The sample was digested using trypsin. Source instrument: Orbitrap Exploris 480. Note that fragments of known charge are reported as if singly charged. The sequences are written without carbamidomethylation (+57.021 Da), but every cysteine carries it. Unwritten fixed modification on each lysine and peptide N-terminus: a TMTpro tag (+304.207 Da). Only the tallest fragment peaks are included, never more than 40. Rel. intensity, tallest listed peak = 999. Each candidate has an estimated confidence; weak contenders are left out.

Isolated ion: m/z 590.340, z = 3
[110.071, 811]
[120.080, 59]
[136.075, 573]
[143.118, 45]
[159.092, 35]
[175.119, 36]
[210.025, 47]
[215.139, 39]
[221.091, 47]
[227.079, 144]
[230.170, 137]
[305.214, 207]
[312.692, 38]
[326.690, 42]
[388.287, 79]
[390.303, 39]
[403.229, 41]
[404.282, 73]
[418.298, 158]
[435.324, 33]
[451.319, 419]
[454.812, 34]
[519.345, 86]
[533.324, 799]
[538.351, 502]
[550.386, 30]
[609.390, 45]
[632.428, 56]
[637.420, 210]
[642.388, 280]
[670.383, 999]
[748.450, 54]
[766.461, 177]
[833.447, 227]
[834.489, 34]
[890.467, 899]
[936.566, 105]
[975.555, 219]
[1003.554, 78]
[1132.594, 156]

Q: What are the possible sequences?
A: LDHYGIEVSK - very strong, 99%

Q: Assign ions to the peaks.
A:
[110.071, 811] [H immonium]
[120.080, 59] [unassigned]
[136.075, 573] [Y immonium]
[143.118, 45] [unassigned]
[159.092, 35] [unassigned]
[175.119, 36] [unassigned]
[210.025, 47] [unassigned]
[215.139, 39] [unassigned]
[221.091, 47] [int(YG)]
[227.079, 144] [unassigned]
[230.170, 137] [unassigned]
[305.214, 207] [tag ion]
[312.692, 38] [unassigned]
[326.690, 42] [b3-H2O++]
[388.287, 79] [unassigned]
[390.303, 39] [a1]
[403.229, 41] [unassigned]
[404.282, 73] [unassigned]
[418.298, 158] [b1]
[435.324, 33] [unassigned]
[451.319, 419] [y1]
[454.812, 34] [unassigned]
[519.345, 86] [unassigned]
[533.324, 799] [b2]
[538.351, 502] [y2]
[550.386, 30] [unassigned]
[609.390, 45] [unassigned]
[632.428, 56] [unassigned]
[637.420, 210] [y3]
[642.388, 280] [a3]
[670.383, 999] [b3]
[748.450, 54] [y4-H2O]
[766.461, 177] [y4]
[833.447, 227] [b4]
[834.489, 34] [unassigned]
[890.467, 899] [b5]
[936.566, 105] [y6]
[975.555, 219] [a6]
[1003.554, 78] [b6]
[1132.594, 156] [b7]

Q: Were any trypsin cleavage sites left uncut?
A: The peptide contains none.